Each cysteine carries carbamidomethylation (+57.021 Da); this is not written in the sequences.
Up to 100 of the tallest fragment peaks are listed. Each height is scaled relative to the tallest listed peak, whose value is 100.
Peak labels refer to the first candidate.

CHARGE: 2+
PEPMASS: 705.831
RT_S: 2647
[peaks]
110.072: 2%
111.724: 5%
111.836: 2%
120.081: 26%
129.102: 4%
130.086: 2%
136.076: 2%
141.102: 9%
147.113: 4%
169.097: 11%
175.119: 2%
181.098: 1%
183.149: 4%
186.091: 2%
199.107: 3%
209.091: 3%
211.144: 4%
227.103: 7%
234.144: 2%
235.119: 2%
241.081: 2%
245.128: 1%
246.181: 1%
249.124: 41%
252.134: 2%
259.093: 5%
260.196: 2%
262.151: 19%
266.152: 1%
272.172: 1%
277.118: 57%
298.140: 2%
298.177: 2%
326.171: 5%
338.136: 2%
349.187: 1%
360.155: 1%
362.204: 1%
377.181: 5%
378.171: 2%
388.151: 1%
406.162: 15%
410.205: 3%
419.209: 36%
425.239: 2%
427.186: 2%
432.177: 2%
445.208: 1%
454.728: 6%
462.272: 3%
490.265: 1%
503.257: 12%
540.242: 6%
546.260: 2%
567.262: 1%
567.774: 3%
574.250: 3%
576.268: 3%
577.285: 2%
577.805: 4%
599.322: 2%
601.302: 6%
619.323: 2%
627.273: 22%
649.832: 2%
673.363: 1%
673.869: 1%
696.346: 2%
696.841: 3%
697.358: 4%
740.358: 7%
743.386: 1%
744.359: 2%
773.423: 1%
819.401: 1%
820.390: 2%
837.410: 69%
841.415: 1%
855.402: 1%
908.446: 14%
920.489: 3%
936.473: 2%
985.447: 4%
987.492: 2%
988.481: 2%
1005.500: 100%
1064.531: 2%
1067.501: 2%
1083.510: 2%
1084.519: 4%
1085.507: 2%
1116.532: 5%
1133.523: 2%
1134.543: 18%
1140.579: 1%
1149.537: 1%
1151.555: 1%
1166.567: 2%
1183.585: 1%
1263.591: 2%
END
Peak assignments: 175.119 -> y1 | 262.151 -> y2 | 377.181 -> y3 | 540.242 -> y4 | 627.273 -> y5 | 740.358 -> y6 | 837.410 -> y7 | 419.209 -> y7(2+) | 908.446 -> y8 | 454.728 -> y8(2+) | 1005.500 -> y9 | 503.257 -> y9(2+) | 1134.543 -> y10 | 567.774 -> y10(2+) | 1263.591 -> y11 | 277.118 -> b2 | 406.162 -> b3 | 574.250 -> b5 | 245.128 -> y2-17 | 360.155 -> y3-17 | 819.401 -> y7-18 | 820.390 -> y7-17 | 410.205 -> y7-18(2+) | 987.492 -> y9-18 | 988.481 -> y9-17 | 1116.532 -> y10-18 | 388.151 -> b3-18 | 249.124 -> a2 | 546.260 -> a5 | 141.102 -> int. PA-28 | 169.097 -> int. PA | 183.149 -> int. PL-28 | 199.107 -> int. EP-28 | 209.091 -> int. EP-18 | 211.144 -> int. PL | 227.103 -> int. EP | 241.081 -> int. EE-18 | 259.093 -> int. EE | 266.152 -> int. PAP | 298.140 -> int. EPA | 298.177 -> int. PLS | 427.186 -> int. EEPA | 576.268 -> int. PLSYD | 120.081 -> immonium F | 136.076 -> immonium Y
Assignment: FEEPAPLSYDSR
How sure: secure
Modified residues: none
Elemental formula: C63H91N15O22
Monoisotopic mass: 1409.6463 Da
Matched intensity: 82%
Cleavages seen: 11 of 11
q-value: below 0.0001
Order not fixed by the main ion series: none
Likely interfering peptide: VGTPHFMAPEVVK (2+, m/z 706.37): 147.113 -> y1 | 246.181 -> y2 | 773.423 -> y7 | 920.489 -> y8 | 1067.501 -> b10 | 1166.567 -> b11

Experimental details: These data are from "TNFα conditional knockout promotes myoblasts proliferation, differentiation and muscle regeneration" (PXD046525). The sample material stems from Mus musculus. Recorded for this sample: material: primary myoblasts; genotype: floxed control (Tnf flox); time: 2 days differentiation; extract: nuclear protein fraction. Proteolysis: trypsin. Instrument: Orbitrap Exploris 480, HCD.